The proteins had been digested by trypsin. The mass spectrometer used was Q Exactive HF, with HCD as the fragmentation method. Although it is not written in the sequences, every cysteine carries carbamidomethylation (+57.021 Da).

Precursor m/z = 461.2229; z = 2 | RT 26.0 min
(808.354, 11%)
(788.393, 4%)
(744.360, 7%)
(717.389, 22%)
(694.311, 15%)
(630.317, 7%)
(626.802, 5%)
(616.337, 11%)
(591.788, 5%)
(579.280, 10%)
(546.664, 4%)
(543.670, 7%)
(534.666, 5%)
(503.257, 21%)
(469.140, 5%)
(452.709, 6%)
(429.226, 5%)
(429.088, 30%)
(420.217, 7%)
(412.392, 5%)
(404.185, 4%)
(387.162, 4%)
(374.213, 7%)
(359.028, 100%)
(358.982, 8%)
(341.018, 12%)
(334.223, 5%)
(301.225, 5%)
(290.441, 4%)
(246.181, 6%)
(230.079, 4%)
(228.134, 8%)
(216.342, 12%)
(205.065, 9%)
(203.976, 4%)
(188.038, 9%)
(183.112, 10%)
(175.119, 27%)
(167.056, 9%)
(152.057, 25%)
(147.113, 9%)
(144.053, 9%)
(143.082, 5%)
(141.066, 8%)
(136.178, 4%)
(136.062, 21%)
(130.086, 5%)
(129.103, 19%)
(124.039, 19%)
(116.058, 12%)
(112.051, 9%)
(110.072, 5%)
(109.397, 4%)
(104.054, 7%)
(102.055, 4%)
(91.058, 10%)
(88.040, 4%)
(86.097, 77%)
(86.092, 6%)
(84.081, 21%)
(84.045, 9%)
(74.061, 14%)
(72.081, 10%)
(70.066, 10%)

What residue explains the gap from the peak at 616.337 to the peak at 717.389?
The residue mass of threonine (T) is 101.048, which matches the gap of 101.052.

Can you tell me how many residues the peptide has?
The peptide has 8 residues.

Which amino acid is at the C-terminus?
Arginine [R].

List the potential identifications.
GM[+15.9949]TIEQAR (0.90)

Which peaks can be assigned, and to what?
175.119 [y1] | 374.213 [y3] | 503.257 [y4] | 616.337 [y5] | 717.389 [y6] | 205.065 [b2] | 141.066 [b2-CH4SO] | 429.226 [precursor-CH4SO++] | 452.709 [precursor-NH3++] | 74.061 [immonium T] | 84.045 [immonium E-H2O] | 86.097 [immonium L/I] | 102.055 [immonium E] | 104.054 [immonium M]